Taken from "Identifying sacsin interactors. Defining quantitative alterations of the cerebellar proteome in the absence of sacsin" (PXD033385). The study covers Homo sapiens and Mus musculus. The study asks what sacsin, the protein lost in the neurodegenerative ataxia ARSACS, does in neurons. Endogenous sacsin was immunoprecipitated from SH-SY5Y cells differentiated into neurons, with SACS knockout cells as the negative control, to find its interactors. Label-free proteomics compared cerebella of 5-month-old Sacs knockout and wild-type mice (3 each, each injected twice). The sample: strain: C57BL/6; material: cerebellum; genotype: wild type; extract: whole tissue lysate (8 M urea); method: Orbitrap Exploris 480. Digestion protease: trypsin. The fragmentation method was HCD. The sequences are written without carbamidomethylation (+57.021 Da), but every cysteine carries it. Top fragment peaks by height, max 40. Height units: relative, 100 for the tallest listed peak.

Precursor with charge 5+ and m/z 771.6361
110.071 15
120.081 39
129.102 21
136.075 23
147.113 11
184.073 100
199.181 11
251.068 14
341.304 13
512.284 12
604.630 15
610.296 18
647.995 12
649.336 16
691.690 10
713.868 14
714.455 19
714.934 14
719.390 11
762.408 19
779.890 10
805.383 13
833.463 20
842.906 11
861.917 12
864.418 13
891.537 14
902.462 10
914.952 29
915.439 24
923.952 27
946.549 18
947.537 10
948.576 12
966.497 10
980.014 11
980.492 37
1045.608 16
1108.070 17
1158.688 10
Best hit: ASGRLGTRAMVYYMSTTIIAAVLGVILVLAIHPGNPK, 0.90
Molecular formula: C175H293N47O46S2; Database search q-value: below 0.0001; Precursor neutral mass: 3853.144 Da; Order not fixed by the main ion series: A1-Y13, M14-T17, V22-I26, A30-I31, P33-P36
Identified fragments: 110.071 = H immonium, 129.102 = y1-H2O+, 136.075 = Y immonium, 147.113 = y1+, 512.284 = y5+, 649.336 = y6+, 691.690 = b19+++, 713.868 = b13++, 833.463 = y8+, 864.418 = b16-H2O++, 914.952 = b17-H2O++, 915.439 = b17-NH3++, 923.952 = b17++, 946.549 = y9+, 980.492 = b18++, 1045.608 = y10+, 1108.070 = b21++, 1158.688 = y11+